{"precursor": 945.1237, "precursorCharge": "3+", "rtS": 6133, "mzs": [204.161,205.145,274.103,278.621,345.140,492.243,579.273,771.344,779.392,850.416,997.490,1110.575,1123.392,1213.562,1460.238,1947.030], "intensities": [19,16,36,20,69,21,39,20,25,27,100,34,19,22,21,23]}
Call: SDAAVQFIDSALEDNFIFASLSSTER
Conf.: fairly confident
Other possibilities: none close
Modified residues: none
Theoretical neutral mass: 2832.3454 Da
Cleavages seen: 8 of 25
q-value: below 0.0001
From protein: cGMP-dependent protein kinase (PHATRDRAFT_3120, B7FQ87)
Residues: 2-27
Taxon: Phaeodactylum tricornutum
Neutral mass: 2832.349 Da
Residues whose order the peaks leave open: S1-A3, V5-F16, S20-L21, S23-R26
Fragment annotation: y4 (492.243) | y5 (579.273) | y7 (779.392) | y8 (850.416) | y9 (997.490) | y10 (1110.575) | b3 (274.103) | b4 (345.140)

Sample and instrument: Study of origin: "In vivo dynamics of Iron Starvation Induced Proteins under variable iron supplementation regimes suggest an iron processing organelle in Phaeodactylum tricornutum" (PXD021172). Species of origin: Phaeodactylum tricornutum. Sample details: material: cells. Proteolysis: trypsin. The mass spectrometer was Q Exactive Plus.